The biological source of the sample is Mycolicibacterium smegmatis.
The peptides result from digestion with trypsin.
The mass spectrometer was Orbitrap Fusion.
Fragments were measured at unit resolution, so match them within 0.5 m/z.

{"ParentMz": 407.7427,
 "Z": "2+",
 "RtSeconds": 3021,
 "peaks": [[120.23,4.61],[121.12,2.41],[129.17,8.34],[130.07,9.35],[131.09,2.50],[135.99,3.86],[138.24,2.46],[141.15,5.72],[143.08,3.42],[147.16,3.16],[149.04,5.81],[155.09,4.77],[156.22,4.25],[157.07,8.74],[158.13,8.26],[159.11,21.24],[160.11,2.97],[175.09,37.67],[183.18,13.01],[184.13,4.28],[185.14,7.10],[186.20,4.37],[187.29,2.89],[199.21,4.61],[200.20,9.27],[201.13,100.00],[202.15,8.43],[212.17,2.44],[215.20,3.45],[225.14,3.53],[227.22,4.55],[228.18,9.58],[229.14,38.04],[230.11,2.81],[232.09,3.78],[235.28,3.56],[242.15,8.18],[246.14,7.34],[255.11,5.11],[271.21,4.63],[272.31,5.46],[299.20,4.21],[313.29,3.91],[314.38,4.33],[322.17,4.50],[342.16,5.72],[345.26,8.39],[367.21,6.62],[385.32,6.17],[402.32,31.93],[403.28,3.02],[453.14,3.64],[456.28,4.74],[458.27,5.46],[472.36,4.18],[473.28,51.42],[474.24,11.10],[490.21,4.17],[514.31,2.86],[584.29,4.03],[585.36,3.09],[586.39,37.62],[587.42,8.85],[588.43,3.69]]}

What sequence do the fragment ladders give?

The precursor ion (m/z 407.7427, charge 2+) has a neutral mass of 813.471 Da.

Stepping through the y ions from the C-terminus, beginning from water plus a proton (19.018):
y1 175.09: +156.07 = R
y2 246.14: +71.05 = A
y3 345.26: +99.12 = V
y4 402.32: +57.06 = G
y5 473.28: +70.96 = A
y6 586.39: +113.11 = L/I
Gap between the last y ion and the whole peptide (MH+): 228.09 = maybe D + L/I, or E + V, or M + P, or N + N; order not shown

b ions in order from the N-terminus, measured from a proton (1.007):
b2 229.14: +228.13 = maybe D + L/I, or E + V, or M + P, or N + N; order not shown
b3 342.16: +113.02 = L/I

Combined: [gap 228.13]LAGVAR. These steps give only the mass of each gap. Read L as L or I.

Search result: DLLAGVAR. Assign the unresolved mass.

228.13 = DL (calculated 228.111)
Whole peptide: calculated 813.471 Da, measured 813.471.

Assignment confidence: 0.99
Marked peaks: y1-H2O at 157.07, y1 at 175.09, a2 at 201.13, y2-H2O at 228.18, b2 at 229.14, y2 at 246.14, b3 at 342.16, y3 at 345.26, y4 at 402.32, y4 M+1 at 403.28, y5-NH3 at 456.28, y5 at 473.28, y5 M+1 at 474.24, y6 at 586.39, y6 M+1 at 587.42